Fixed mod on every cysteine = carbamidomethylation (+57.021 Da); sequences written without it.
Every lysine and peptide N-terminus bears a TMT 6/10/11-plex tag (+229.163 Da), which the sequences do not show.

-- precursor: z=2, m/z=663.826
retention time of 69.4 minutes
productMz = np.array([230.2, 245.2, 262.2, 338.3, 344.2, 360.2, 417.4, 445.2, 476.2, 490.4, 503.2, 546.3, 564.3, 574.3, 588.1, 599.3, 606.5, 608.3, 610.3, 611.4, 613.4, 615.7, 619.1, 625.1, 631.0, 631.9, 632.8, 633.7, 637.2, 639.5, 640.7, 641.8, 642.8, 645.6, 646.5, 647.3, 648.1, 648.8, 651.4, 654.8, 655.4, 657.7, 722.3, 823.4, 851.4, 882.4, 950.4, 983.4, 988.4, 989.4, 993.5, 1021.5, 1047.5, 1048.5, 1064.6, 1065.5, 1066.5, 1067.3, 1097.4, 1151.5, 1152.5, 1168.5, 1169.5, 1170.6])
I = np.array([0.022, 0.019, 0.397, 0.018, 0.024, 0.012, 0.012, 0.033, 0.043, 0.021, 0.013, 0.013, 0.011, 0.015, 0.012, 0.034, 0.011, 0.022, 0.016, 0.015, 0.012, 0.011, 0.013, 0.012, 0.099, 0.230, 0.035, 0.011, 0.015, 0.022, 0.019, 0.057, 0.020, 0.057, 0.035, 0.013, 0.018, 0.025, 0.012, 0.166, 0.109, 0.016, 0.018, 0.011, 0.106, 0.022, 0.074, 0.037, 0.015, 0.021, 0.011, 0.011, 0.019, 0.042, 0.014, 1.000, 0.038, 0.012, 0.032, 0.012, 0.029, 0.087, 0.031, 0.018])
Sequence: NTYNEVDSR
Chance of being right: 0.99
Modified residues: only the fixed ones | Calculated monoisotopic mass: 1325.6414 Da | Share of listed intensity explained: 59% | Bonds covered: 7 of 8 | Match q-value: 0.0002 | Organism: Rattus norvegicus | Neutral mass: 1325.637 Da | Residues the ladder does not order: N4-E5
What each peak is:
262.2 → y2
344.2 → b1
445.2 → b2
476.2 → y4
608.3 → b3
654.8 → prec-H2O++
851.4 → b5
882.4 → y7
950.4 → b6
983.4 → y8
1048.5 → b7-NH3
1065.5 → b7
1066.5 → b7 M+1
1152.5 → b8

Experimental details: The sample under study is from Rattus norvegicus. Sample details: strain: Han Wistar (RjHan:WI); time: 12 weeks on diet; diet: CDAA and CSAA animals mixed in one TMT plex. For digestion, trypsin was used. The peptide ions were fragmented by CID; the mass spectrometer was Orbitrap Fusion Lumos. MS2 resolution: low (0.5 m/z tolerance).